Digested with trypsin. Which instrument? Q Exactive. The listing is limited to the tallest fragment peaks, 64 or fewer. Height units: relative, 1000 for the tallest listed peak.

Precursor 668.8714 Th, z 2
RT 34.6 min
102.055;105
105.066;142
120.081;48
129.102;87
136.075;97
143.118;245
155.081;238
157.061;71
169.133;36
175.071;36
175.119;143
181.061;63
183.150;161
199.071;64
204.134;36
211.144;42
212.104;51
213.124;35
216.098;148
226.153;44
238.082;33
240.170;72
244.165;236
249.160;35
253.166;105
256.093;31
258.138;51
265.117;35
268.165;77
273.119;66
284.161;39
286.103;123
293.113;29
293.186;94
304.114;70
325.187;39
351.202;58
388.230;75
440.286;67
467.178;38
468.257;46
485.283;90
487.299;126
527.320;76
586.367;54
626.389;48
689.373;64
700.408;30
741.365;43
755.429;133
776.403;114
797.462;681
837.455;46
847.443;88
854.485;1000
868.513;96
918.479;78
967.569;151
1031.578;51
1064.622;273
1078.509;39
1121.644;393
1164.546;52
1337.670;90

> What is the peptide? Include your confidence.
- SQGPIGPNVVNVR [very high, 99%]

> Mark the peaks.
- internal GP, 155.081
- y1, 175.119
- internal PI-CO, 183.150
- b2-NH3, 199.071
- internal PI, 211.144
- internal PN, 212.104
- b2, 216.098
- b3-NH3, 256.093
- internal GPI, 268.165
- b3, 273.119
- internal GPIG, 325.187
- y3, 388.230
- y4, 487.299
- y5, 586.367
- y6, 700.408
- y7, 797.462
- y8-NH3, 837.455
- y8, 854.485
- y9, 967.569
- y10, 1064.622
- y11, 1121.644

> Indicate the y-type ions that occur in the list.
y1, y3, y4, y5, y6, y7, y8, y9, y10 and y11.

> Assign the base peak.
m/z 854.485 is identified as y8, representing the last 8 residues (GPNVVNVR), charge 1+.

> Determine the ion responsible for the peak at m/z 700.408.
At m/z 700.408 the ion is y6, which denotes the last 6 residues (NVVNVR), charge 1+.

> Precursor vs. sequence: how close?
The mass error is +1.8 ppm, as the calculated m/z is 668.8702.